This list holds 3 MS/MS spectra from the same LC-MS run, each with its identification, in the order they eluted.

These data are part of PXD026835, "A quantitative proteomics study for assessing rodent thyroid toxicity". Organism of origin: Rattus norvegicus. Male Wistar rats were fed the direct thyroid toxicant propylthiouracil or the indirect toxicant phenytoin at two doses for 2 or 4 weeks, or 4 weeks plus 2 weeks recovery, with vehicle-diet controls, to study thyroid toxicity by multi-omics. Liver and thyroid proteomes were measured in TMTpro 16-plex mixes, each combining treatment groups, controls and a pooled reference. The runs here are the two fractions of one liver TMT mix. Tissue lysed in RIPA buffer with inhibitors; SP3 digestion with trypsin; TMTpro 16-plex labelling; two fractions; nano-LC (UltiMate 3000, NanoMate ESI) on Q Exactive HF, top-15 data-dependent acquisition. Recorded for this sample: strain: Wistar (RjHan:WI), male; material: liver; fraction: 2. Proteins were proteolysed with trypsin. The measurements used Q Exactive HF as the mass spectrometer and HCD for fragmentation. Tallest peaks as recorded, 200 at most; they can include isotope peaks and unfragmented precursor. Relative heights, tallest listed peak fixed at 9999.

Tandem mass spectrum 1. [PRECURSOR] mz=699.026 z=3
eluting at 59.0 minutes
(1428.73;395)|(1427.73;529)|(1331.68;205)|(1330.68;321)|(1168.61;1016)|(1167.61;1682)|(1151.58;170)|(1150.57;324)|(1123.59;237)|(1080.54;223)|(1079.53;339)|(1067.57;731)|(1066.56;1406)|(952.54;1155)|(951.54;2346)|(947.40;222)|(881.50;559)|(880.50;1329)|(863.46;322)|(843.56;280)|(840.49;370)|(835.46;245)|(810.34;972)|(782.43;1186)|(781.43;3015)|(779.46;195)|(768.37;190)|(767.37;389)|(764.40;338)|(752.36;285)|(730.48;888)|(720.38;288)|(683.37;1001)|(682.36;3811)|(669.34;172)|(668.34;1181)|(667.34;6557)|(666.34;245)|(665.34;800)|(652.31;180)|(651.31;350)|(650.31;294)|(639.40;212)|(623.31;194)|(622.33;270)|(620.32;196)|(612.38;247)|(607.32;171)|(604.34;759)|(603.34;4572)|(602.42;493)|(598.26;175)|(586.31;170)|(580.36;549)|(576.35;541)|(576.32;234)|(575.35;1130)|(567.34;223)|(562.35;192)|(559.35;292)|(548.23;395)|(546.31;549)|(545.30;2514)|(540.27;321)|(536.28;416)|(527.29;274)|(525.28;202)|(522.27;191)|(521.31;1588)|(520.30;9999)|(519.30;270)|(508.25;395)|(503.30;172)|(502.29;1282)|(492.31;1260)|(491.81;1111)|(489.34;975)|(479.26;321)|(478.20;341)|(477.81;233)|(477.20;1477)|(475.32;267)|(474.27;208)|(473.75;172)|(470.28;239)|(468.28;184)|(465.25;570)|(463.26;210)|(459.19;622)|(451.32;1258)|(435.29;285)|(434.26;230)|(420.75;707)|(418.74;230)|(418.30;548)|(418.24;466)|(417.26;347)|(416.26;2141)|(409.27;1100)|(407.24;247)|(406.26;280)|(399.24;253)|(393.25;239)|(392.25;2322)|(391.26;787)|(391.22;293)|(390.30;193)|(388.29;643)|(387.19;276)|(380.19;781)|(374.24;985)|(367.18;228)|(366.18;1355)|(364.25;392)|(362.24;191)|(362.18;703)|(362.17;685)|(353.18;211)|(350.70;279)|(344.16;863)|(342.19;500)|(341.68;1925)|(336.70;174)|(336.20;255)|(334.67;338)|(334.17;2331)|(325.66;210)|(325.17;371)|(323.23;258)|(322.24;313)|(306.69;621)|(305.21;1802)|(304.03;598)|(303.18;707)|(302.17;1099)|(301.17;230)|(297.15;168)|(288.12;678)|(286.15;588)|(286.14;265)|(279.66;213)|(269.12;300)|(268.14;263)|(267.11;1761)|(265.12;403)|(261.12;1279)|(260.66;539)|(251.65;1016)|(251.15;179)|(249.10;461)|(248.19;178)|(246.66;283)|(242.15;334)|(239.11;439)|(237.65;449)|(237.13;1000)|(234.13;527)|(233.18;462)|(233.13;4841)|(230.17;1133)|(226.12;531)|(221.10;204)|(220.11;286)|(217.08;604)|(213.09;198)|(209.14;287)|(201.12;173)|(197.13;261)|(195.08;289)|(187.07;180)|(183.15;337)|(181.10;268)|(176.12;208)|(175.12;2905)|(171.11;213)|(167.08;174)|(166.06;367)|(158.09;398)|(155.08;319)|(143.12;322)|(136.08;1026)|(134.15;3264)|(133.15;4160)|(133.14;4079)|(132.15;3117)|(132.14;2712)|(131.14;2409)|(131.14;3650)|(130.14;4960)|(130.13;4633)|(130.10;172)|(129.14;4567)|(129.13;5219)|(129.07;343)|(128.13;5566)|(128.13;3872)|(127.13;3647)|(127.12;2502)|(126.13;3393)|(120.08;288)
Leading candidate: [TMTpro]-SQM[Oxidation]PYTDAVVHEIQR as its M+1 isotope
Certainty: confident
Chemical formula: C84[13C]7H145N23[15N]2O29S; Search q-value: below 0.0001
Interpreted peaks: 126.13 = tag reporter, 127.12 = tag reporter, 127.13 = tag reporter, 128.13 = tag reporter, 128.13 = tag reporter, 129.13 = tag reporter, 129.14 = tag reporter, 130.13 = tag reporter, 130.14 = tag reporter, 131.14 = tag reporter, 131.14 = tag reporter, 132.14 = tag reporter, 132.15 = tag reporter, 133.14 = tag reporter, 133.15 = tag reporter, 134.15 = tag reporter, 136.08 = Imm-Y, 143.12 = int AV-CO, 158.09 = y1-NH3, 171.11 = int AV, 175.12 = y1, 176.12 = y1 isotope, 187.07 = int DA, 209.14 = int VH-CO, 217.08 = int TD, 233.13 = int PY-CO, 234.13 = int PY-CO isotope, 237.13 = int VH, 239.11 = int HE-CO, 242.15 = int IQ, 249.10 = int HE-H2O, 261.12 = int PY, 265.12 = int YT, 267.11 = int HE, 286.14 = int DAV, 286.15 = y2-NH3, 288.12 = int TDA, 305.21 = intact tag, 336.20 = int VVH, 341.68 = y5^2+, 342.19 = y5^2+ isotope, 344.16 = int PYT-H2O, 362.17 = int PYT, 362.18 = int HEI-H2O, 364.25 = a1, 366.18 = int VHE, 367.18 = int VHE isotope, 380.19 = int HEI, 387.19 = int TDAV, 391.22 = y6^2+, 392.25 = b1, 393.25 = b1 isotope, 399.24 = y3-NH3, 407.24 = int AVVH, 416.26 = y3, 417.26 = y3 isotope, 465.25 = int VVHE, 477.20 = int PYTD, 478.20 = int PYTD isotope, 479.26 = int VHEI, 492.31 = a2, 502.29 = b2-H2O, 503.30 = b2-H2O isotope, 508.25 = int HEIQ, 520.30 = b2, 521.31 = b2 isotope, 527.29 = y4-H2O, 545.30 = y4, 546.31 = y4 isotope, 548.23 = int PYTDA, 603.34 = b3-CH4SO, 604.34 = b3-CH4SO isotope, 650.31 = b3-NH3, 665.34 = y5-NH3, 666.34 = y5-NH3 isotope, 667.34 = b3, 668.34 = b3 isotope, 682.36 = y5, 683.37 = y5 isotope, 781.43 = y6, 782.43 = y6 isotope, 863.46 = b5-CH4SO, 880.50 = y7, 881.50 = y7 isotope, 951.54 = y8, 952.54 = y8 isotope, 1066.56 = y9, 1067.57 = y9 isotope, 1079.53 = b7-CH4SO, 1080.54 = b7-CH4SO isotope, 1150.57 = b8-CH4SO, 1151.58 = b8-CH4SO isotope, 1167.61 = y10, 1168.61 = y10 isotope, 1330.68 = y11, 1331.68 = y11 isotope, 1427.73 = y12, 1428.73 = y12 isotope

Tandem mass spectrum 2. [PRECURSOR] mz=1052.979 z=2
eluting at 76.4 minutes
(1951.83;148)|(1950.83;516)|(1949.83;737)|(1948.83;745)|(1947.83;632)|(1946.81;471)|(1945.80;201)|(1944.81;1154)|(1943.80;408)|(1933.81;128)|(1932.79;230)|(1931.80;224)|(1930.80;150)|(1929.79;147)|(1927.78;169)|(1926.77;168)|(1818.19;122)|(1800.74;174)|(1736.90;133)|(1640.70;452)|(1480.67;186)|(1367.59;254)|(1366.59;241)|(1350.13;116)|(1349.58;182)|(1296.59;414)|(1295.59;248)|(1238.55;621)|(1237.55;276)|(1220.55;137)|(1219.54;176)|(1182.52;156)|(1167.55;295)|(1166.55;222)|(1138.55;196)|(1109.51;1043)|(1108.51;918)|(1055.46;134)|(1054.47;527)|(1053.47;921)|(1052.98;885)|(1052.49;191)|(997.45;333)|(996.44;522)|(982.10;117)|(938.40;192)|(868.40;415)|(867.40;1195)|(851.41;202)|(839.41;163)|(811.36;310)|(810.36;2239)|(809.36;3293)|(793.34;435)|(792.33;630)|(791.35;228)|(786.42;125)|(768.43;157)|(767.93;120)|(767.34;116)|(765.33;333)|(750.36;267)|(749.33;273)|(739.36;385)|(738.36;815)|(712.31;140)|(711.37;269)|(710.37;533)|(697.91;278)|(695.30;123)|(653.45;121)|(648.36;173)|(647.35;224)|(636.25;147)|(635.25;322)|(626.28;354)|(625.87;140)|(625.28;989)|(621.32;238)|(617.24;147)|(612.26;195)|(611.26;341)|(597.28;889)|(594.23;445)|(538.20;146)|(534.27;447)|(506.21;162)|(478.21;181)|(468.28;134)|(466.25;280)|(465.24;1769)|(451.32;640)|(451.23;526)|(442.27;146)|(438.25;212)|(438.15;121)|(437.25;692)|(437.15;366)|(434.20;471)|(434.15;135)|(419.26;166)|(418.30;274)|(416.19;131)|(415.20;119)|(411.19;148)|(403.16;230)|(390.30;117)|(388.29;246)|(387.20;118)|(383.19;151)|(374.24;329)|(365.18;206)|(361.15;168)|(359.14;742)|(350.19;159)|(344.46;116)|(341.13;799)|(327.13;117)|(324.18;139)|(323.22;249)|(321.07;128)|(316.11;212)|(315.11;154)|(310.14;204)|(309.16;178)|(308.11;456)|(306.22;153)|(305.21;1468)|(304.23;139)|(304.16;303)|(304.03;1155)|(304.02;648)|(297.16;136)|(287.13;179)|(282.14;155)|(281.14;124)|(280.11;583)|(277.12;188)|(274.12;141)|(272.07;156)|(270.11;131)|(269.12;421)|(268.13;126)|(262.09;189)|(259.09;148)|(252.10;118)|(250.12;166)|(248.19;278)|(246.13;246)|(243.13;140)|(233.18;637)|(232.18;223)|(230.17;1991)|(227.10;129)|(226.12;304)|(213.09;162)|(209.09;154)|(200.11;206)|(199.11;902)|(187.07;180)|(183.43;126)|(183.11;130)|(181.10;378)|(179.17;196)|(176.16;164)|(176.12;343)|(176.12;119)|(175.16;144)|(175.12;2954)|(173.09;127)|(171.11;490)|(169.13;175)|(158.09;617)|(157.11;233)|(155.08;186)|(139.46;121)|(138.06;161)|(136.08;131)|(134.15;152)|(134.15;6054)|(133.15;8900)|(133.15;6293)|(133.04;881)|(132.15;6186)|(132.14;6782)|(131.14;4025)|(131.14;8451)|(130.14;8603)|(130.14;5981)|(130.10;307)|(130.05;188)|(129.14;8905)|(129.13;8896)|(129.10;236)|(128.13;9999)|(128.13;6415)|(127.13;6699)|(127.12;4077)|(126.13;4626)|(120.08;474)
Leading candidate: [TMTpro]-C[Carbamidomethyl]C[Carbamidomethyl]LEEGLEPTC[Carbamidomethyl]FER as its M+1 isotope
Certainty: confident
Chemical formula: C81[13C]7H139N21[15N]2O30S3; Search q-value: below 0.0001
Interpreted peaks: 120.08 = Imm-F, 126.13 = tag reporter, 127.12 = tag reporter, 127.13 = tag reporter, 128.13 = tag reporter, 128.13 = tag reporter, 129.13 = tag reporter, 129.14 = tag reporter, 130.14 = tag reporter, 130.14 = tag reporter, 131.14 = tag reporter, 131.14 = tag reporter, 132.14 = tag reporter, 132.15 = tag reporter, 133.04 = Imm-C(cam), 133.15 = tag reporter, 133.15 = tag reporter, 134.15 = tag reporter, 134.15 = tag reporter, 157.11 = y1-H2O, 158.09 = y1-NH3, 171.11 = int GL, 175.12 = y1, 176.12 = y1 isotope, 181.10 = int PT-H2O, 187.07 = int EG, 199.11 = int PT, 200.11 = int PT isotope, 209.09 = int EP-H2O, 227.10 = int EP, 243.13 = int LE, 246.13 = int C[Carbamidomethyl]L-CO, 259.09 = int EE, 262.09 = int TC[Carbamidomethyl], 274.12 = int C[Carbamidomethyl]L, 277.12 = int FE, 280.11 = int C[Carbamidomethyl]F-CO, 287.13 = y2-NH3, 304.16 = y2, 305.21 = intact tag, 306.22 = intact tag isotope, 308.11 = int C[Carbamidomethyl]F, 316.11 = int EEG, 341.13 = int PTC[Carbamidomethyl]-H2O, 359.14 = int PTC[Carbamidomethyl], 403.16 = int C[Carbamidomethyl]LE, 434.20 = y3-NH3, 437.15 = int C[Carbamidomethyl]FE, 437.25 = a1, 438.15 = int C[Carbamidomethyl]FE isotope, 438.25 = a1 isotope, 451.23 = y3, 465.24 = b1, 466.25 = b1 isotope, 506.21 = int PTC[Carbamidomethyl]F, 538.20 = int TC[Carbamidomethyl]FE, 594.23 = y4-NH3, 597.28 = a2, 611.26 = y4, 612.26 = y4 isotope, 625.28 = b2, 626.28 = b2 isotope, 635.25 = int PTC[Carbamidomethyl]FE, 636.25 = int PTC[Carbamidomethyl]FE isotope, 710.37 = a3, 711.37 = a3 isotope, 712.31 = y5, 738.36 = b3, 739.36 = b3 isotope, 791.35 = y6-H2O, 792.33 = y6-NH3, 793.34 = y6-NH3 isotope, 809.36 = y6, 810.36 = y6 isotope, 811.36 = y6 2nd isotope, 839.41 = a4, 867.40 = b4, 868.40 = b4 isotope, 938.40 = y7, 996.44 = b5, 997.45 = b5 isotope, 1108.51 = y9, 1109.51 = y9 isotope, 1138.55 = a7, 1166.55 = b7, 1167.55 = b7 isotope, 1219.54 = y10-H2O, 1220.55 = y10-H2O isotope, 1237.55 = y10, 1238.55 = y10 isotope, 1295.59 = b8, 1296.59 = b8 isotope, 1366.59 = y11, 1367.59 = y11 isotope

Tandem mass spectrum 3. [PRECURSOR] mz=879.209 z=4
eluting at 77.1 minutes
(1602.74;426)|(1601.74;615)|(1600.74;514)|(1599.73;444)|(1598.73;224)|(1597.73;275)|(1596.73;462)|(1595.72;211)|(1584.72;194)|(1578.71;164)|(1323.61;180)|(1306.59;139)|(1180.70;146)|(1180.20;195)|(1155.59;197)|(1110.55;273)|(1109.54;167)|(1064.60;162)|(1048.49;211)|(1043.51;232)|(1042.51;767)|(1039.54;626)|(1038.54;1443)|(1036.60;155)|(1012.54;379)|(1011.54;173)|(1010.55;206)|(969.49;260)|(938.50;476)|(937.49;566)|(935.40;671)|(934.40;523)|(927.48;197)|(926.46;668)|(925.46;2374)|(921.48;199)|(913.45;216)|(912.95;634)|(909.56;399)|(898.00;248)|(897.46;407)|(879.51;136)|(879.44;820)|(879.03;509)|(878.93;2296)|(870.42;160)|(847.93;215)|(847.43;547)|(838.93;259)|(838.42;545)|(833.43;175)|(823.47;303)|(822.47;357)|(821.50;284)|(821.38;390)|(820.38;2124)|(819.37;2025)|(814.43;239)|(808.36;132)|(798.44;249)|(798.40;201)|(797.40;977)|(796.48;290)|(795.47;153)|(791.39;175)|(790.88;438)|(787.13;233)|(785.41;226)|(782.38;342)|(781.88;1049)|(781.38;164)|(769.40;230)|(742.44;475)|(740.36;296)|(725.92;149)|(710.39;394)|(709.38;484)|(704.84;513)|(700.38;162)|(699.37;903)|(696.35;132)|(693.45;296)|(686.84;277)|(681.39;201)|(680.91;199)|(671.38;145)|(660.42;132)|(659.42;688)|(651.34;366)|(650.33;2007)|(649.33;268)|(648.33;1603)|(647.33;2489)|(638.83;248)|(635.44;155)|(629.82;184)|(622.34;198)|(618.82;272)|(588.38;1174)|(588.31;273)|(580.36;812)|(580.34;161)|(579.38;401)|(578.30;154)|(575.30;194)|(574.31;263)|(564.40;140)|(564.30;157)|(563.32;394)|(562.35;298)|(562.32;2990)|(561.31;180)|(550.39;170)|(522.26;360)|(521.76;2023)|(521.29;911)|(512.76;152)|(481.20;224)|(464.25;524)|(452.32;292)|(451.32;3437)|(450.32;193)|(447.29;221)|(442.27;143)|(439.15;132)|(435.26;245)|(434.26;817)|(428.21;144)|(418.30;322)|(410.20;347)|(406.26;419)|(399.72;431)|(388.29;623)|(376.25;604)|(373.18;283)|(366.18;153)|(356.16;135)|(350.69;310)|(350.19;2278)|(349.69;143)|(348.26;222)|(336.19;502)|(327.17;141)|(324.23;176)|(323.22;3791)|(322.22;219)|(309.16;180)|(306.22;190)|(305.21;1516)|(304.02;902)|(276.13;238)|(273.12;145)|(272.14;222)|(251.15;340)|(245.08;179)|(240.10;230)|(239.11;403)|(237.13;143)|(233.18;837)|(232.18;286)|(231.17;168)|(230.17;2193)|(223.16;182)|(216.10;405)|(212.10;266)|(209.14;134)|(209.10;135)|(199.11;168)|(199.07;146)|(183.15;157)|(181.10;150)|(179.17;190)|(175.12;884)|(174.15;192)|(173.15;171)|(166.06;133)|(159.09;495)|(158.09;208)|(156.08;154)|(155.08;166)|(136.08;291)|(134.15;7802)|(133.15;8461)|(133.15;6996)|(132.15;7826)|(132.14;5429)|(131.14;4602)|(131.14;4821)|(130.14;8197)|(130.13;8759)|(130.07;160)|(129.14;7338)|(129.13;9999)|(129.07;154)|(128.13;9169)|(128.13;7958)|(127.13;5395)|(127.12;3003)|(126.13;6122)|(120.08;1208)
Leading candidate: [TMTpro]-HVEDAGVHSGDATLMLPTQTISQGAIEK[TMTpro]
Certainty: probable
Chemical formula: C139[13C]14H251N37[15N]4O50S; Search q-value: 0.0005
Interpreted peaks: 126.13 = tag reporter, 127.12 = tag reporter, 127.13 = tag reporter, 128.13 = tag reporter, 128.13 = tag reporter, 129.13 = tag reporter, 129.14 = tag reporter, 130.13 = tag reporter, 130.14 = tag reporter, 131.14 = tag reporter, 131.14 = tag reporter, 132.14 = tag reporter, 132.15 = tag reporter, 133.15 = tag reporter, 133.15 = tag reporter, 134.15 = tag reporter, 305.21 = intact tag, 306.22 = intact tag isotope, 442.27 = b1, 451.32 = y1, 452.32 = y1 isotope, 562.35 = y2-H2O, 575.30 = b8^2+, 580.36 = y2, 618.82 = b9^2+, 647.33 = b10^2+, 681.39 = y10-NH3^2+, 693.45 = y3, 704.84 = b11^2+, 740.36 = b12^2+, 781.88 = b13-H2O^2+, 782.38 = b13-H2O^2+ isotope, 785.41 = b4, 790.88 = b13^2+, 791.39 = b13^2+ isotope, 821.50 = y5, 847.43 = b14^2+, 847.93 = b14^2+ isotope, 912.95 = b15^2+, 913.45 = b15^2+ isotope, 969.49 = b16^2+, 1012.54 = b7, 1036.60 = y7